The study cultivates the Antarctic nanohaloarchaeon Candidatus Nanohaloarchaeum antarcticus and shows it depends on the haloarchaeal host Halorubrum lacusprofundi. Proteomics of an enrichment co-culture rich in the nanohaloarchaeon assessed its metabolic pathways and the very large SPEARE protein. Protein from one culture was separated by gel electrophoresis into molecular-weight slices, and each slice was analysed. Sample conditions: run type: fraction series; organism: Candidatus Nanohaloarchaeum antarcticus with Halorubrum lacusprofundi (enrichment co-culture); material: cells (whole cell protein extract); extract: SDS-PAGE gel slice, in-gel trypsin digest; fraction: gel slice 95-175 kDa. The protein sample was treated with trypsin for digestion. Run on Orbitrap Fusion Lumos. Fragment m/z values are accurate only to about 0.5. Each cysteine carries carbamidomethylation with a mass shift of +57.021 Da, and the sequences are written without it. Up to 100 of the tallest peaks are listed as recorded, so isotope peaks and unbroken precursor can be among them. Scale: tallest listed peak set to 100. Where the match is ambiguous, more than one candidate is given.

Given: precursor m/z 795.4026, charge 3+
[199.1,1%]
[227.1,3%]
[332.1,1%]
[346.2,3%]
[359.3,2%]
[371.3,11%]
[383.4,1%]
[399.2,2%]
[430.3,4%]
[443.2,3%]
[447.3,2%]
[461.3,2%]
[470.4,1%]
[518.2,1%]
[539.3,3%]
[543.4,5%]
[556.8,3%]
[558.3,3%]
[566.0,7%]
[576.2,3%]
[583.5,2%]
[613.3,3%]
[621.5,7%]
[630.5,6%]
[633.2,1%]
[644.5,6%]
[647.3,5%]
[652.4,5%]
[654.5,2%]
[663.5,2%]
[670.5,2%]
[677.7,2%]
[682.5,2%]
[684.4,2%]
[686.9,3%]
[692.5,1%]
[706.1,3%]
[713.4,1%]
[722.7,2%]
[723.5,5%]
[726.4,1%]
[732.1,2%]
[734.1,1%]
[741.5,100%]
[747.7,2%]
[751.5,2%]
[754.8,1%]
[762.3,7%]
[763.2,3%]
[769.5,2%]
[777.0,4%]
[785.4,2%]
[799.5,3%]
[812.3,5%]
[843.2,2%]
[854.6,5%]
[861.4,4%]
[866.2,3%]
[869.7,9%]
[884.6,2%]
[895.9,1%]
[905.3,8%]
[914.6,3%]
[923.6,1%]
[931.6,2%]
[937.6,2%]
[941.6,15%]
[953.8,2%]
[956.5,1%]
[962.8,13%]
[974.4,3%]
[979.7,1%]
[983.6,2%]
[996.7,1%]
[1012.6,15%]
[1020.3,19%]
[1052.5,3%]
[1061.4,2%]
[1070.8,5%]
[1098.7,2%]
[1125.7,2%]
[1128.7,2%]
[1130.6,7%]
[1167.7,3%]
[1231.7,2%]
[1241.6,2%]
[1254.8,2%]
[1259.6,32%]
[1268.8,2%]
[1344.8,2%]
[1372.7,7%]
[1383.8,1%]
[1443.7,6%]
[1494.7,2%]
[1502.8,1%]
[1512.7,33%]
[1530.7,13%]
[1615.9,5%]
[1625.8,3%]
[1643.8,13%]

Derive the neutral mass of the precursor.
The m/z less the proton mass (1.00728), all multiplied by 3, is 2383.186 Da.

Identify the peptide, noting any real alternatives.
(+42.01)-SDTDDADVLRELASLPTIASPR (high, 99%)

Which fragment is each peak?
741.5 y7+, 1512.7 b14-H2O+, 1259.6 b11+, 1020.3 y19++, 941.6 y9+, 1012.6 y10+, 1530.7 b14+, 1643.8 b15+, 962.8 y18++, 371.3 y7++, 869.7 y16++, 905.3 y17++, 1130.6 b10+, 762.3 b7+, 1372.7 b12+, 566.0 b10++, 621.5 b11-H2O++, 644.5 y6+, 1443.7 b13+, 630.5 b11++, 647.3 b6+, 543.4 y5+, 1070.8 y20++, 854.6 y8+, 812.3 y15++, 723.5 y7-H2O+, 861.4 b8+, 430.3 y4+, 576.2 b5+, 346.2 b3+, 686.9 b12++, 706.1 y13++, 763.2 b7+ M+1, 558.3 b5-H2O+, 974.4 b9+, 227.1 b2-H2O+, 443.2 b4-H2O+, 1625.8 b15-H2O+, 1241.6 b11-H2O+, 359.3 y3+, 1125.7 y11+, 1254.8 y12+